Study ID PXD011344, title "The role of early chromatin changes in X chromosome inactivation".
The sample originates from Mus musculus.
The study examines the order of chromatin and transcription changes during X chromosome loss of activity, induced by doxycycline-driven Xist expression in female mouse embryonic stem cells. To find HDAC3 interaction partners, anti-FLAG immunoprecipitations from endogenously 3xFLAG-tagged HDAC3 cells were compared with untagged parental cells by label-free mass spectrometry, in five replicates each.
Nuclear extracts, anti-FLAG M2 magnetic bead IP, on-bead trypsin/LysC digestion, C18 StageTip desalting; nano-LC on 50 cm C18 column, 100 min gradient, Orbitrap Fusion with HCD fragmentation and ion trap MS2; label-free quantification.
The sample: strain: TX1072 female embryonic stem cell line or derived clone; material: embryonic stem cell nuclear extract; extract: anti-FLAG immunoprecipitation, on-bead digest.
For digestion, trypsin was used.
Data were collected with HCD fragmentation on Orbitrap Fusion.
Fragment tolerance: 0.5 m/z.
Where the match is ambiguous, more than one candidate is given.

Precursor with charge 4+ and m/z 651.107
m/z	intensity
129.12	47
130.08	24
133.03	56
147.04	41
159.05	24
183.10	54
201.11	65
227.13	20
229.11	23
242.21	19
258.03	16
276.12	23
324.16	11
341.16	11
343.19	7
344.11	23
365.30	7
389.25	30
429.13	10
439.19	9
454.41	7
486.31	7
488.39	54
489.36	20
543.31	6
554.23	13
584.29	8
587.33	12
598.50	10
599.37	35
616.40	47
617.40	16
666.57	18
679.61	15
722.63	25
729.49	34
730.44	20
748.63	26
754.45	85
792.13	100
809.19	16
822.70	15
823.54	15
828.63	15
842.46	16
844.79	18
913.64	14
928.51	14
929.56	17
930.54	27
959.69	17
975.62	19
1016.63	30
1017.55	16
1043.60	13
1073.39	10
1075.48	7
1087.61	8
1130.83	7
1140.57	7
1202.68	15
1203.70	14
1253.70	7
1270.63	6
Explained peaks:
147.04: y1+
276.12: y2+
389.25: y3+
488.39: y4+
616.40: y5+
729.49: y6+
365.30: y6++
842.46: y7+
929.56: y8+
1016.63: y9+
1202.68: y10+
722.63: y12++
844.79: y14++
1073.39: y18++
1130.83: y19++
754.45: y19+++
792.13: y20+++
229.11: b2+
343.19: b6++
1043.60: b9+
587.33: b15+++
129.12: y1-H2O+
599.37: y5-NH3+
324.16: b3-H2O+
439.19: b4-H2O+
554.23: b5-H2O+
1140.57: b10-H2O+
1253.70: b11-H2O+
201.11: a2+
159.05: imm W
489.36: y4+ iso1
617.40: y5+ iso1
730.44: y6+ iso1
1017.55: y9+ iso1
1203.70: y10+ iso1
Interpretation: EVLDDLTKEDLKWSSLLQVIEK
Certainty: 99%
Formula: C117H193N27O39
Calculated monoisotopic mass: 2600.3949 Da
Matched intensity: 65%
Cleavages seen: 17 of 21
Source protein: E3 ubiquitin-protein ligase listerin (Ltn1, Q6A009)
Protein positions: 700-721
Organism: Mus musculus
Precursor neutral mass: 2600.399 Da